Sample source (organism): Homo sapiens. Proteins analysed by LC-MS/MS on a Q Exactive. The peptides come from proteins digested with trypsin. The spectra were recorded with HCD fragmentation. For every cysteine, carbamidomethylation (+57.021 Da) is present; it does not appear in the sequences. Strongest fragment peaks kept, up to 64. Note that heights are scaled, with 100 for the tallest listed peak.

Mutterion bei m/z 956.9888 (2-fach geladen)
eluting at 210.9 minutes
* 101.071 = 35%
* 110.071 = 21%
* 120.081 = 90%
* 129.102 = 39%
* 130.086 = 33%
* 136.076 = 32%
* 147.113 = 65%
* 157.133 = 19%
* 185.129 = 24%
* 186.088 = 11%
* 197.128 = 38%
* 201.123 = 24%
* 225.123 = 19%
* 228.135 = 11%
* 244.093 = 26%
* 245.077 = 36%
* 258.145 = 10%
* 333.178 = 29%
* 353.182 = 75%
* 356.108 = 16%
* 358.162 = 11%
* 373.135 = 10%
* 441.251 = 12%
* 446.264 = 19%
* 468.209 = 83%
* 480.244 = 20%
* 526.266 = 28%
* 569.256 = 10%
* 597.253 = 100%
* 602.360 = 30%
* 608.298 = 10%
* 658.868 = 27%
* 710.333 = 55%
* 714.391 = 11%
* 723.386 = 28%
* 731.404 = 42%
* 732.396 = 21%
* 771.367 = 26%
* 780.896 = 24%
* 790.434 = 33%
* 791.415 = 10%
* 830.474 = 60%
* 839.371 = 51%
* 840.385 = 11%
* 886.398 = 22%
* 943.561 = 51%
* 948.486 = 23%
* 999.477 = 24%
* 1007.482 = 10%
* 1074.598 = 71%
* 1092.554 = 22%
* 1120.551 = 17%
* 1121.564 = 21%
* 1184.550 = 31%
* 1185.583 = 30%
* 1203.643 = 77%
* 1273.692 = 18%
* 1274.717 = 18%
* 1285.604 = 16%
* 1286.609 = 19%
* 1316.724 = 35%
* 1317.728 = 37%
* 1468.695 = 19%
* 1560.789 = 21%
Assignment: [-17.0265]-QLQDELEMLVERLGEK
Posterior probability: 99%
Theoretical neutral mass: 1911.9612 Da
Error: +1.0 ppm
Bond coverage: 13 of 15
Source protein: 26S proteasome non-ATPase regulatory subunit 2 (PSMD2, Q13200)
Residues: 51-66
Neutral mass: 1911.963 Da
Residues the ladder does not order: Q1-L2, G14-E15
Peak assignments: imm(Q) 101.07, y1-18 129.10, y1-17 130.09, y1 147.11, a2 197.13, b2 225.12, int QD 244.09, int DE 245.08, y2-18 258.15, y3 333.18, b3 353.18, int DEL 358.16, int QDE 373.14, y4 446.26, b4 468.21, a5 569.26, b5 597.25, y5 602.36, y11^2 658.87, b6 710.33, y12^2 723.39, y6 731.40, y13^2 780.90, y7 830.47, b7 839.37, y8 943.56, parent-17^2 948.49, y9 1074.60, y10 1203.64, y11 1316.72, y11 isotope 1317.73, y13 1560.79